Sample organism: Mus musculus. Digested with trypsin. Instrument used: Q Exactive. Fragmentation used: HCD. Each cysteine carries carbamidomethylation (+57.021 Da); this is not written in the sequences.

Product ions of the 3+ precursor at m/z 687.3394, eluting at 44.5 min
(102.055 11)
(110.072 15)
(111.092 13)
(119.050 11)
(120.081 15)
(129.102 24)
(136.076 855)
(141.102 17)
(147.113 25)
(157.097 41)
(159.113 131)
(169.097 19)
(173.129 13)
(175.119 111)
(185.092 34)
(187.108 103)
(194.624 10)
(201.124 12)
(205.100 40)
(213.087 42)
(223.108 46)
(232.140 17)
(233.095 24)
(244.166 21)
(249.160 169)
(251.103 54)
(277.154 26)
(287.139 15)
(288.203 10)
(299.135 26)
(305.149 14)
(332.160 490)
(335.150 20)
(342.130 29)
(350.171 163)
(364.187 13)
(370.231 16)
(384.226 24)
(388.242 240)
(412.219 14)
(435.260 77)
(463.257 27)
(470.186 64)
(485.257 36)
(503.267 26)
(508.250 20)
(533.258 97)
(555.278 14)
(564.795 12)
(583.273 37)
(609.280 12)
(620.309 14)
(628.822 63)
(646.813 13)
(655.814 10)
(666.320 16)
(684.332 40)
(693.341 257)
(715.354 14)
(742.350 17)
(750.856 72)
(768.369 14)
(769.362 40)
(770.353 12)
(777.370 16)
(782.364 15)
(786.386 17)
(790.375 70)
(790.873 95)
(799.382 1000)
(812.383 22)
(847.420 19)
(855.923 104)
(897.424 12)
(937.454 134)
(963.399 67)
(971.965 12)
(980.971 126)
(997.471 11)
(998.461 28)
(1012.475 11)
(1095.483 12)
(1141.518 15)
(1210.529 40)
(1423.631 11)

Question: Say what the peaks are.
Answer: 175.119 -> y1; 388.242 -> y3; 194.624 -> y3(2+); 503.267 -> y4; 786.386 -> y7; 508.250 -> y9(2+); 564.795 -> y10(2+); 628.822 -> y11(2+); 693.341 -> y12(2+); 750.856 -> y13(2+); 799.382 -> y14(2+); 855.923 -> y15(2+); 937.454 -> y16(2+); 980.971 -> y17(2+); 187.108 -> b2; 350.171 -> b3; 463.257 -> b4; 370.231 -> y3-H2O; 485.257 -> y4-H2O; 768.369 -> y7-H2O; 769.362 -> y7-NH3; 897.424 -> y8-NH3; 998.461 -> y9-NH3; 620.309 -> y11-NH3(2+); 684.332 -> y12-H2O(2+); 742.350 -> y13-NH3(2+); 790.375 -> y14-H2O(2+); 790.873 -> y14-NH3(2+); 971.965 -> y17-H2O(2+); 169.097 -> b2-H2O; 332.160 -> b3-H2O; 159.113 -> a2; 435.260 -> a4; 185.092 -> internal-PD-CO; 213.087 -> internal-PD; 223.108 -> internal-SY-CO; 249.160 -> internal-YI-CO; 251.103 -> internal-SY; 277.154 -> internal-YI; 342.130 -> internal-PDE; 364.187 -> internal-SYI; 470.186 -> internal-PDEQ; 583.273 -> internal-PDEQI; 102.055 -> Imm-E; 136.076 -> Imm-Y

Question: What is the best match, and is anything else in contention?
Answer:
  VSYIPDEQITQGPEN[Deamidated]GRR (99%)

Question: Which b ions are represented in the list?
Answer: b2, b3 and b4.

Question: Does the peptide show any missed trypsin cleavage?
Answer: 1: after R17.

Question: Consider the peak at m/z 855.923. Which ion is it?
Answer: m/z 855.923 is identified as y15(2+), representing the last 15 residues (IPDEQITQGPENGRR), charge 2+.